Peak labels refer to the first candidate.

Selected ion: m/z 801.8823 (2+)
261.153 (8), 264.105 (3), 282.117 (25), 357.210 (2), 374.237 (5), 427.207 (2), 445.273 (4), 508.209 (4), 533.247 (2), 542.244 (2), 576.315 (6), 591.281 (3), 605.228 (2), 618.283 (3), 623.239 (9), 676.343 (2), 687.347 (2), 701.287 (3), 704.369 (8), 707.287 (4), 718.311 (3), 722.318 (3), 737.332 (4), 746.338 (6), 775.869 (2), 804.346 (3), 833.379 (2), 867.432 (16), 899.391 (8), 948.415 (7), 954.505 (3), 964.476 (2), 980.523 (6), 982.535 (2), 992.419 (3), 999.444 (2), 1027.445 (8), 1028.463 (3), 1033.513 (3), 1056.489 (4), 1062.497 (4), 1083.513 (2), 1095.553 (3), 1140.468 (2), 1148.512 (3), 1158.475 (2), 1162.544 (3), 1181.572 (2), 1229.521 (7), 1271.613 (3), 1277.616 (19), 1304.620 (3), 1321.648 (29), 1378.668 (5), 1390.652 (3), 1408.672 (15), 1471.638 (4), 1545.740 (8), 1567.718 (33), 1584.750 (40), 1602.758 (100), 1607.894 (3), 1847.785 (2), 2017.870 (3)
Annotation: {"y2+": 261.153, "y3+": 374.237, "y4+": 445.273, "y5+": 576.315, "y6+": 704.369, "y7+": 867.432, "y8+": 980.523, "y9+": 1095.553, "y11+": 1321.648, "y12+": 1408.672, "y13+": 1545.740, "b3+": 282.117, "b5+": 508.209, "b6+": 623.239, "b8+": 899.391, "b9+": 1027.445, "b10+": 1158.475, "b11+": 1229.521, "y3-NH3+": 357.210, "y6-NH3+": 687.347, "y11-NH3+": 1304.620, "y12-H2O+": 1390.652, "b3-H2O+": 264.105, "b6-H2O+": 605.228, "b7-H2O+": 718.311, "b10-H2O+": 1140.468, "a9+": 999.444, "parent+": 1602.758}
Call: GHSPEDIYQMALNK, very strong, 99%
Formula: C69H107N19O23S; Bond coverage: 11 of 13; Source protein: L-amino-acid oxidase (Il4i1, O09046); Protein positions: 175-188; Neutral mass: 1601.750 Da; Order taken from the database: P4-E5, N13-K14

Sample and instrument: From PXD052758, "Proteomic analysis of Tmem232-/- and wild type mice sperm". Sample: Mus musculus. The sample: material: sperm from caudal epididymis; time: 8 weeks old; multiplexed genotypes: Tmem232 knockout and wild type. The proteins underwent trypsin digestion. The data come from timsTOF Pro. These are deconvoluted peaks, so an ion of higher charge, the precursor included, can appear at its 1+ m/z.